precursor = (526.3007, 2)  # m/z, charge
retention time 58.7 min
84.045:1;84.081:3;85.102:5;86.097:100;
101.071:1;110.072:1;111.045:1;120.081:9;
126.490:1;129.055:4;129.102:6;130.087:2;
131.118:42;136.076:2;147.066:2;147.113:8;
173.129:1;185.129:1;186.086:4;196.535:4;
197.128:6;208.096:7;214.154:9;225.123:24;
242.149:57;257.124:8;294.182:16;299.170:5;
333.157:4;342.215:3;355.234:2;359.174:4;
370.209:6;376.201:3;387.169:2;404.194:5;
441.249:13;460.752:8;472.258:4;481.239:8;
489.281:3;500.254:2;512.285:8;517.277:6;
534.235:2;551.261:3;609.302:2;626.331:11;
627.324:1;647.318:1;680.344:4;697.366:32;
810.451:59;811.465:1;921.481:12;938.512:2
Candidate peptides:
1. LQIANAFFK: 0.99
PTMs: none | Calculated mass: 1050.5862 Da | Intensity explained: 77% | Backbone bonds with an ion: 8 of 8 | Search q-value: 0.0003 | From protein: Cleavage and polyadenylation specificity factor subunit 5 (SMACR_01968, A0A8S8ZQR3) | Protein positions: 89-97 | Organism: Sordaria macrospora | Stretches of unproven order: none
Annotated peaks: 84.045 = immonium Q-NH3, 84.081 = immonium K-NH3, 86.097 = immonium L/I, 101.071 = immonium Q, 120.081 = immonium F, 129.102 = y1-H2O, 130.087 = y1-NH3, 147.113 = y1, 185.129 = int. IA, 186.086 = int. AN, 214.154 = a2, 225.123 = b2-NH3, 242.149 = b2, 257.124 = int. ANA, 294.182 = y2, 299.170 = int. IAN, 333.157 = int. NAF, 355.234 = b3, 370.209 = int. IANA, 404.194 = int. ANAF, 441.249 = y3, 512.285 = y4, 609.302 = y5-NH3, 626.331 = y5, 680.344 = y6-NH3, 697.366 = y6, 810.451 = y7, 921.481 = y8-NH3, 938.512 = y8

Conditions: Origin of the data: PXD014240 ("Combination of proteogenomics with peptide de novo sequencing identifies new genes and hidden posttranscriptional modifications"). The material is from Sordaria macrospora. The protein sample was treated with trypsin for digestion.